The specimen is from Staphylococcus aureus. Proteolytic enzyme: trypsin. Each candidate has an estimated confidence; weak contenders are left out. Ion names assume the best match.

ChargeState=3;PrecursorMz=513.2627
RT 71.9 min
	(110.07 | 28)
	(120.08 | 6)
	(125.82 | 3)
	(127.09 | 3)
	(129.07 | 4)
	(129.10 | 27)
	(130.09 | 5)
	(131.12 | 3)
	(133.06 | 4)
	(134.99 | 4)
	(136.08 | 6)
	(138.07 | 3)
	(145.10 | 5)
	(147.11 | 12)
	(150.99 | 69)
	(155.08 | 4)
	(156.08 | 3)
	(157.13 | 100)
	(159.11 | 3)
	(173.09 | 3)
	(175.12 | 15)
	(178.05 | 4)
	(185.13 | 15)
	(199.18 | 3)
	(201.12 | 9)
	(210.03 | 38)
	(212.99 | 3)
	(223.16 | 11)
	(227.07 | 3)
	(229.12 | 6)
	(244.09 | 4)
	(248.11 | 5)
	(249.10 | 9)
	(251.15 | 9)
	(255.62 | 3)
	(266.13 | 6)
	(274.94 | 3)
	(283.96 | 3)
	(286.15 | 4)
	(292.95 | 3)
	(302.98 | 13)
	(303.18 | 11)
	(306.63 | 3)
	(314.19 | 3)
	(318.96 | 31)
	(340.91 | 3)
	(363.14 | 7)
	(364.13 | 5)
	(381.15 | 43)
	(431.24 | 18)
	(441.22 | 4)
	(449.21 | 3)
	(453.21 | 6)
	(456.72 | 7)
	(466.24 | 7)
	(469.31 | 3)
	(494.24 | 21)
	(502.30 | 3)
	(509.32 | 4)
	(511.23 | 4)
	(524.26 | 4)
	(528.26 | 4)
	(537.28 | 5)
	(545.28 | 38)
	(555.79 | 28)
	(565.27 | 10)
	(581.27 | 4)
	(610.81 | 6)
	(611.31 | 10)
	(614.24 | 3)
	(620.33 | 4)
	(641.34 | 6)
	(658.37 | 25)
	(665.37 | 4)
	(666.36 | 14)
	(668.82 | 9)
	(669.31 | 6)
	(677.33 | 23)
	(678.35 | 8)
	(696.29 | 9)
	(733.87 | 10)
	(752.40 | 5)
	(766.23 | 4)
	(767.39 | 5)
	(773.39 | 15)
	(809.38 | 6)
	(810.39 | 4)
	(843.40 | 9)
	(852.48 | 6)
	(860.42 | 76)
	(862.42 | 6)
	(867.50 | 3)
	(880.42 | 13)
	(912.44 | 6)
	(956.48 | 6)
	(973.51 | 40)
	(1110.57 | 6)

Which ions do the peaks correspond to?
mz,ion
175.12,y1 +R
303.18,y2 +Q
431.24,y3 +Q
545.28,y4 +N
658.37,y5 +L
773.39,y6 +D
860.42,y7 +S
973.51,y8 +I
1110.57,y9 +H
555.79,y9^2+
677.33,y11^2+ +DQ
733.87,y12^2+ +L
185.13,b2 +AL
565.27,b5 +DQH
880.42,b8 +ISD
286.15,y2-NH3
641.34,y5-NH3
843.40,y7-NH3
956.48,y8-NH3
610.81,y10-H2O^2+
611.31,y10-NH3^2+
668.82,y11-NH3^2+
157.13,a2
537.28,a5
201.12,int IS
223.16,int HI-CO
229.12,int LD
244.09,int DQ
251.15,int HI
266.13,int QH
381.15,int DQH
453.21,int HISD
466.24,int QHIS
494.24,int LDQH
110.07,imm H

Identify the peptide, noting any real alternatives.
ALDQHISDLNQQR - high

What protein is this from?
DNA repair protein Rad50 (EQ90_10465, A0A2C9TJZ8), residues 616 to 628; it is shared, with other genes numbering 21.

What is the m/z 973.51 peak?
m/z 973.51, ion y8, the last 8 residues (ISDLNQQR), charge 1+.

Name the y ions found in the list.
y1, y2, y3, y4, y5, y6, y7, y8, y9, y11 and y12.